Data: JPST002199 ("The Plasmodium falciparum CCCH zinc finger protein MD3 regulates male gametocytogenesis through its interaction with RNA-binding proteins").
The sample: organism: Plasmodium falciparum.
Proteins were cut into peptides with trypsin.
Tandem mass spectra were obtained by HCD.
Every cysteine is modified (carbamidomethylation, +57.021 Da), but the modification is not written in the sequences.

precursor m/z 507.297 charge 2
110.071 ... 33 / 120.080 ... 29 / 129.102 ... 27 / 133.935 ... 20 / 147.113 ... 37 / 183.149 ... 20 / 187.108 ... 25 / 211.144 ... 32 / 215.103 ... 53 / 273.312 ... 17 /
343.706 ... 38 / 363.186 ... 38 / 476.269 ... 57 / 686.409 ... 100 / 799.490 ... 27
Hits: {"VDLPIISEK": 0.99}
Modified residues: none
Elemental formula: C46H80N10O15
Theoretical neutral mass: 1012.5805 Da
Intensity explained: 82%
Cleavages seen: 5 of 8
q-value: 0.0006
Identified fragments:
mz,ion
129.102,y1-H2O
147.113,y1
183.149,int(LP-CO)
187.108,a2
211.144,int(LP)
215.103,b2
343.706,y6^2
363.186,y3
476.269,y4
686.409,y6
799.490,y7